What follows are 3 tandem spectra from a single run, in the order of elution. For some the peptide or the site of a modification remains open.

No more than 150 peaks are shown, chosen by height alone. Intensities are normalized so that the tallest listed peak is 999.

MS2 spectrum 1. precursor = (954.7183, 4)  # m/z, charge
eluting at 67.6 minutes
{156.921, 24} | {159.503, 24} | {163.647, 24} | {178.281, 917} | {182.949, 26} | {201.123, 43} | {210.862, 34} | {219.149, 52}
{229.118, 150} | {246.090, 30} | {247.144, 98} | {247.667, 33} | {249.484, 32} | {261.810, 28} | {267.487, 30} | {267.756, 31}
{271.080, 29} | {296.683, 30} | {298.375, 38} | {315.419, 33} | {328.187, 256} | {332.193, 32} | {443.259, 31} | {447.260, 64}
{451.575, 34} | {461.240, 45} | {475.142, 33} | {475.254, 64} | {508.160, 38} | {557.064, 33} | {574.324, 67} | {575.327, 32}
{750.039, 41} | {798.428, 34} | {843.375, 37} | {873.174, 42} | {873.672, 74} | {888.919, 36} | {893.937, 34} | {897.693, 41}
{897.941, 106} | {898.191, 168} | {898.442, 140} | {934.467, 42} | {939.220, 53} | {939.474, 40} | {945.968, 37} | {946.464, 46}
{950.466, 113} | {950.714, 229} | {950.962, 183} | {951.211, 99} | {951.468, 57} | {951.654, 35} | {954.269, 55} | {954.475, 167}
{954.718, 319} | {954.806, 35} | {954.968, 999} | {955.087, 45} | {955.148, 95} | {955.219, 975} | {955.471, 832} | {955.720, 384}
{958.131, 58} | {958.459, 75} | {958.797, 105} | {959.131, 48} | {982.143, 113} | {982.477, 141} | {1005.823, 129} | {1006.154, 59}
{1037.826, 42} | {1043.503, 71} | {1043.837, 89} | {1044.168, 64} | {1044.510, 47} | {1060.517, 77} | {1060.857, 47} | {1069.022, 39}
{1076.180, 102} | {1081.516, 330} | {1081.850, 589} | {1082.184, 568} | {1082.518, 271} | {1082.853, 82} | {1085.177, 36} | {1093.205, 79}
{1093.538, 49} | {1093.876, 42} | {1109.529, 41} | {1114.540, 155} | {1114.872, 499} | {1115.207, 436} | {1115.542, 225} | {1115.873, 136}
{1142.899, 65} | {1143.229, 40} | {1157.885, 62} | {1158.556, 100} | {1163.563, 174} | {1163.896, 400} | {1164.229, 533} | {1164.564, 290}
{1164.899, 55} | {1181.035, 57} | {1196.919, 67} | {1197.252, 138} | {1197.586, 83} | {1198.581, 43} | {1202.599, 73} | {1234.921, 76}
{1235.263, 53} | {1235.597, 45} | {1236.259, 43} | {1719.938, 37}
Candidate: LDVFVNNAASGVLRPVMELEETHWDWTM[+15.9949]NINAK
Match confidence: uncertain, 55%
Other contenders: LDVFVNNAASGVLRPVM[+15.9949]ELEETHWDWTMNINAK (outside chance, 35%)
The site of the modification is ambiguous.
Observed mass: 3814.844 Da
Fragment ions (first sequence): [(201.12, "a2+"), (229.12, "b2+"), (328.19, "b3+"), (332.19, "y3+"), (447.26, "a4+"), (461.24, "internal-DVFV"), (475.25, "b4+"), (574.32, "b5+"), (575.33, "b5+ M+1"), (897.69, "y31++++"), (897.94, "y31++++ M+1"), (898.19, "y31++++ M+2"), (898.44, "y31++++ M+3"), (950.47, "precursor-NH3++++"), (950.71, "precursor-NH3++++ M+1"), (950.96, "precursor-NH3++++ M+2"), (951.21, "precursor-NH3++++ M+3"), (954.72, "precursor++++"), (954.97, "precursor++++ M+1"), (955.22, "precursor++++ M+2"), (955.47, "precursor++++ M+3"), (958.13, "y24+++"), (958.46, "y24+++ M+1"), (958.80, "y24+++ M+2"), (959.13, "y24+++ M+3"), (1043.50, "y27+++"), (1043.84, "y27+++ M+1"), (1044.17, "y27+++ M+2"), (1044.51, "y9-CH4SO+"), (1081.52, "y28+++"), (1081.85, "y28+++ M+1"), (1082.18, "y28+++ M+2"), (1082.52, "y28+++ M+3"), (1114.54, "y29+++"), (1114.87, "y29+++ M+1"), (1115.21, "y29+++ M+2"), (1115.54, "y29+++ M+3"), (1163.56, "y30+++"), (1163.90, "y30+++ M+1"), (1164.23, "y30+++ M+2"), (1164.56, "y30+++ M+3"), (1234.92, "y32+++"), (1235.26, "y32+++ M+1"), (1235.60, "y32+++ M+2")]

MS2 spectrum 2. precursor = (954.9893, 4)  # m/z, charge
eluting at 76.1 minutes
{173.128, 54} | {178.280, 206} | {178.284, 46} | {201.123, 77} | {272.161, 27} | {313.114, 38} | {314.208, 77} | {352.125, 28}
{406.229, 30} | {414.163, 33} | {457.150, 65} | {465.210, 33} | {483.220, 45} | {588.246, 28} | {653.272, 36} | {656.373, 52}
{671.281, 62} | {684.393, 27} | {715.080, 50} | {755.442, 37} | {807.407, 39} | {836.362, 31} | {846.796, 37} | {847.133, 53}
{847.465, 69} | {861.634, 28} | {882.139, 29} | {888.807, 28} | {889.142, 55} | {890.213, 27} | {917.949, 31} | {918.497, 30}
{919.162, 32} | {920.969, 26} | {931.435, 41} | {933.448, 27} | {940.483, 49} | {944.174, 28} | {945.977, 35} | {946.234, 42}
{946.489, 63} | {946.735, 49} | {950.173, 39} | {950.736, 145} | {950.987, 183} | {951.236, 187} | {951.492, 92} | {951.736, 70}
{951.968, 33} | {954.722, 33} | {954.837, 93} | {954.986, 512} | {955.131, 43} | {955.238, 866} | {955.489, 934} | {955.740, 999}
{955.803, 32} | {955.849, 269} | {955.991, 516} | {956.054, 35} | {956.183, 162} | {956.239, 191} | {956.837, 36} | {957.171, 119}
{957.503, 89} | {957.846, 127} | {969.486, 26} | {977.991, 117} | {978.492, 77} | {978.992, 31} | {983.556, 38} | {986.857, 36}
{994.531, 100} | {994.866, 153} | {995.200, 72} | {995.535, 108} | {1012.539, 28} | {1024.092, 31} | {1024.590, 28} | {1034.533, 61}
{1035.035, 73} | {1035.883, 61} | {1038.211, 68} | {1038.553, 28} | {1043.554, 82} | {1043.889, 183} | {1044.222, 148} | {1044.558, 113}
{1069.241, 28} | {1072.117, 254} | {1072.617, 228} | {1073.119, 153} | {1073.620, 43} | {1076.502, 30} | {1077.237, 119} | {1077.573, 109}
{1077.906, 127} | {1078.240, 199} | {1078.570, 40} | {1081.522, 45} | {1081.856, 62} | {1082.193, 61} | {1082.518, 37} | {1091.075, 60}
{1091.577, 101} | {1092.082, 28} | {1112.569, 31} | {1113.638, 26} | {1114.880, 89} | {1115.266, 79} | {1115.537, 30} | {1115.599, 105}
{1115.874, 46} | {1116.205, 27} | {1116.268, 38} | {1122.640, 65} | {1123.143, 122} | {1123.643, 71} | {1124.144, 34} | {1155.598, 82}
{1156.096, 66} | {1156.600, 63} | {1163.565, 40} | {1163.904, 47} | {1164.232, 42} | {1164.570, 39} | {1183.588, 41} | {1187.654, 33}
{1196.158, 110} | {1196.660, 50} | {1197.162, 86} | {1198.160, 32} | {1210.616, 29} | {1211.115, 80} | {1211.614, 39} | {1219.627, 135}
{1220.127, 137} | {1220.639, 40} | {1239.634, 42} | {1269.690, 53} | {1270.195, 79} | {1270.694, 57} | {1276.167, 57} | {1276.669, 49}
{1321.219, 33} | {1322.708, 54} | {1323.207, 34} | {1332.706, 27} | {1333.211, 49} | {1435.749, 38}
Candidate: ENGC[+71.0371]LTFLDNTFM[+15.9949]TPALQRPLDLGVDIVLHSATK
Match confidence: probable, 90%
Other contenders: -
Observed mass: 3815.928 Da
Fragment ions: [(406.23, "y4+"), (457.15, "b4-H2O+"), (588.25, "b5+"), (656.37, "y6+"), (671.28, "b6-H2O+"), (715.08, "y20+++"), (755.44, "y7+"), (836.36, "b7+"), (846.80, "y23+++"), (847.13, "y23+++ M+1"), (847.47, "y23+++ M+2"), (918.50, "y25+++"), (931.44, "b8-H2O+"), (950.74, "precursor-NH3++++"), (950.99, "precursor-NH3++++ M+1"), (951.24, "precursor-NH3++++ M+2"), (951.49, "precursor-NH3++++ M+3"), (954.99, "precursor++++"), (955.24, "precursor++++ M+1"), (955.49, "precursor++++ M+2"), (955.74, "precursor++++ M+3"), (956.84, "y26+++"), (957.17, "y26+++ M+1"), (957.50, "y26+++ M+2"), (957.85, "y26+++ M+3"), (983.56, "y9+"), (994.53, "y27+++"), (994.87, "y27+++ M+1"), (995.20, "y27+++ M+2"), (995.54, "y27+++ M+3"), (1043.55, "y28+++"), (1043.89, "y28+++ M+1"), (1044.22, "y28+++ M+2"), (1044.56, "y28+++ M+3"), (1072.12, "y20++"), (1072.62, "y20++ M+1"), (1073.12, "y20++ M+2"), (1073.62, "y20++ M+3"), (1077.24, "y29+++"), (1077.57, "y29+++ M+1"), (1077.91, "y29+++ M+2"), (1078.24, "y29+++ M+3"), (1113.64, "y21-H2O++"), (1122.64, "y21++"), (1123.14, "y21++ M+1"), (1123.64, "y21++ M+2"), (1124.14, "y21++ M+3"), (1187.65, "y22-NH3++"), (1196.16, "y22++"), (1196.66, "y22++ M+1"), (1197.16, "y22++ M+2"), (1269.69, "y23++"), (1270.20, "y23++ M+1"), (1270.69, "y23++ M+2")]

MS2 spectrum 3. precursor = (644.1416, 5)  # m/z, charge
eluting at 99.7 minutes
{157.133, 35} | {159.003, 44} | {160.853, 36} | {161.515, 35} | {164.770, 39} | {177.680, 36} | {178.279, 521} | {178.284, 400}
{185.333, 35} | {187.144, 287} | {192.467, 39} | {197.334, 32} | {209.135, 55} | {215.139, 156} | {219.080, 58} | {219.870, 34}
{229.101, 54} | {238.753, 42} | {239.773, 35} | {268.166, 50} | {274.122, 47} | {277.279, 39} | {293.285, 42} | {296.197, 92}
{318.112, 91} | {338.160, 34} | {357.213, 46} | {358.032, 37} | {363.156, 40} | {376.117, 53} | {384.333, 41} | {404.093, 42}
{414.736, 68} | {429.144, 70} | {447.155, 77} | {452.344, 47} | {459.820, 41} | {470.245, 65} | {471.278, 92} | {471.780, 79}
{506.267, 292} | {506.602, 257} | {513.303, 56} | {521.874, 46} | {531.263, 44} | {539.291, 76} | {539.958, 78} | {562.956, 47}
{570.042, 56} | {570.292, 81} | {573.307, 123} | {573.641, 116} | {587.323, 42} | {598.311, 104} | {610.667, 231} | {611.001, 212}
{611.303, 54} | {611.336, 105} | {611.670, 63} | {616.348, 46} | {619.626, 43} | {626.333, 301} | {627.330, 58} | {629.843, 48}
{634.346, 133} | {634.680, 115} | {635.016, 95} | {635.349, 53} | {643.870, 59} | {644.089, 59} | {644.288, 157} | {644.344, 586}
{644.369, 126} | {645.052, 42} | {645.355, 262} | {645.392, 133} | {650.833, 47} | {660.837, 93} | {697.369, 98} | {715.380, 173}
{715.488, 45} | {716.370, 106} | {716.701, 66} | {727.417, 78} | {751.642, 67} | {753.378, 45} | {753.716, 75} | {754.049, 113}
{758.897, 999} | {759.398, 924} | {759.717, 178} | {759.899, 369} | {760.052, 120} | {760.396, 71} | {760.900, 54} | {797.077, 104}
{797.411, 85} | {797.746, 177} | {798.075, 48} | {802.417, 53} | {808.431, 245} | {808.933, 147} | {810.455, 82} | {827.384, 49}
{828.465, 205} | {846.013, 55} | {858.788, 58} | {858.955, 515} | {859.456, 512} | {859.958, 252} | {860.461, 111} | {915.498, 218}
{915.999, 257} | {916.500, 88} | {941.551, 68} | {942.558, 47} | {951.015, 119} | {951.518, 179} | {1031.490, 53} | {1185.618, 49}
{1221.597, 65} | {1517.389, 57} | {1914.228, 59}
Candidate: TIAAMVGALIEDMAITVPVVLHLDHGSSAER
Match confidence: secure, 99%
Other contenders: -
Formula: C140H234N38O44S2
Calculated monoisotopic mass: 3215.6683 Da
Matched intensity: 62%
Observed mass: 3215.672 Da
Residues whose order the peaks leave open: T1-I2, M5-V6, G7-A8, P18-V19, L21-R31
Fragment ions: [(187.14, "a2+"), (215.14, "b2+"), (268.17, "b3-H2O+"), (274.12, "internal-AAM"), (296.20, "internal-VPV"), (318.11, "internal-DMA"), (357.21, "b4+"), (376.12, "internal-EDM"), (447.16, "internal-EDMA"), (470.25, "b5-H2O+"), (506.27, "y14+++"), (506.60, "y14+++ M+1"), (539.29, "y15+++"), (587.32, "b6+"), (610.67, "y17+++"), (611.00, "y17+++ M+1"), (611.30, "y11++"), (611.34, "y17+++ M+2"), (611.67, "y17+++ M+3"), (626.33, "b7-H2O+"), (634.35, "y18+++"), (634.68, "y18+++ M+1"), (635.02, "y18+++ M+2"), (635.35, "y18+++ M+3"), (660.84, "y12++"), (697.37, "b8-H2O+"), (715.38, "b8+"), (716.37, "y20+++"), (716.70, "y20+++ M+1"), (758.90, "y14++"), (759.40, "y14++ M+1"), (759.90, "y14++ M+2"), (760.40, "y14++ M+3"), (797.08, "y22+++"), (797.41, "y22+++ M+1"), (797.75, "y22+++ M+2"), (798.08, "y22+++ M+3"), (808.43, "y15++"), (808.93, "y15++ M+1"), (810.46, "b9-H2O+"), (828.47, "b9+"), (858.96, "y16++"), (859.46, "y16++ M+1"), (859.96, "y16++ M+2"), (860.46, "y16++ M+3"), (915.50, "y17++"), (916.00, "y17++ M+1"), (916.50, "y17++ M+2"), (941.55, "b10+"), (942.56, "b10+ M+1"), (951.02, "y18++"), (951.52, "y18++ M+1"), (1185.62, "b12+"), (1221.60, "y11+")]

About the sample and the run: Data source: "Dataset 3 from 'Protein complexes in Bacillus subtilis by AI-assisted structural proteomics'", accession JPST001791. This one is from Bacillus subtilis subsp. subtilis str. 168. Experimental condition: strain: 168; material: cells, soluble proteome; treatment: in-cell crosslinking with DSSO; extract: crosslinked peptides enriched by cation exchange and size exclusion chromatography. Digestion of the proteins employed trypsin. Note that the instrument was Orbitrap Fusion Lumos.